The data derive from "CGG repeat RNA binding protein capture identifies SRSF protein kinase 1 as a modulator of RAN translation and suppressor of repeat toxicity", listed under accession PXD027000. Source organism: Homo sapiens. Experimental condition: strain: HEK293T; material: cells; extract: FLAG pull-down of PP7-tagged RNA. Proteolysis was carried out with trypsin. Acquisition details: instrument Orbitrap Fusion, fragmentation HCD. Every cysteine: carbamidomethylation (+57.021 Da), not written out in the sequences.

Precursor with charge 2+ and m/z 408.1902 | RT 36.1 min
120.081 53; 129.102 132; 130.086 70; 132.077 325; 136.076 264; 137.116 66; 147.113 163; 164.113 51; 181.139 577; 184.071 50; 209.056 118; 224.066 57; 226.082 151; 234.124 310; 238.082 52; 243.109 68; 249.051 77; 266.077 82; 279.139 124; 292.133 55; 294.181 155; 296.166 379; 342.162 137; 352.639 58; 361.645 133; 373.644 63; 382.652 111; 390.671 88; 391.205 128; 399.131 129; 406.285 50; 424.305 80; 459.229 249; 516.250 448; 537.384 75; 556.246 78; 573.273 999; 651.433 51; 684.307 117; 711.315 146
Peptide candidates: {"NQGGYDR[Label:13C(6)]": "99%"}
Mods: a heavy SILAC label on R7; Molecular formula: C26[13C]6H48N12O13; Mass error: -0.8 ppm; Explained intensity: 56%; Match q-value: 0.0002; Protein match: RNA-binding protein 3 (RBM3, P98179); Taxon: Homo sapiens
Labelled peaks: {"136.076": "imm Y", "164.113": "y1-NH3", "181.139": "y1", "226.082": "b2-NH3", "243.109": "b2", "279.139": "y2-NH3", "296.166": "y2", "342.162": "y6-H2O++", "459.229": "y3", "516.250": "y4", "556.246": "y5-NH3", "573.273": "y5", "684.307": "y6-NH3"}